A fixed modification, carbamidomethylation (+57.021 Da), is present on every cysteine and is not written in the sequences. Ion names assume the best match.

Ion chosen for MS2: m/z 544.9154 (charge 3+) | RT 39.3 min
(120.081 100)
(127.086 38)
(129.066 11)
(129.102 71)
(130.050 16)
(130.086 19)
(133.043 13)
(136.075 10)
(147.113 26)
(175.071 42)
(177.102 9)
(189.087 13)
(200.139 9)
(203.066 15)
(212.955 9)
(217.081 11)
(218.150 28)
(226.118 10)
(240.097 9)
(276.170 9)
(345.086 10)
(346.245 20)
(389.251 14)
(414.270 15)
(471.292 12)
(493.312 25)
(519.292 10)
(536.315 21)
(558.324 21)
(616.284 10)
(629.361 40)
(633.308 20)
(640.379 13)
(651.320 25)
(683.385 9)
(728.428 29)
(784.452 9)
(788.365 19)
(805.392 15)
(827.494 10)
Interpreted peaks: immonium F (120.081) | y1-18 (129.102) | y1-17 (130.086) | immonium C(cam) (133.043) | y1 (147.113) | a2 (175.071) | y2-18 (200.139) | b2 (203.066) | y2 (218.150) | b3-18 (345.086) | y3 (389.251) | y4-17 (519.292) | y4 (536.315) | y5 (683.385)
Peptide call: DSCDKQDTFFK[Carbamyl]AK, 75% or DSCDK[Carbamyl]QDTFFKAK, 10%
These differ only in where the modification sits.
From protein: Vitellogenin domain-containing protein (DPMN_192633, A0A9D4BFA6)
Protein's organism: Dreissena polymorpha
Observed mass: 1631.724 Da

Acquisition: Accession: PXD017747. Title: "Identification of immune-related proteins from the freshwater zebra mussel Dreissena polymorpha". The sample derives from Dreissena polymorpha. Protein digestion was performed with trypsin. Data were collected on Q Exactive HF.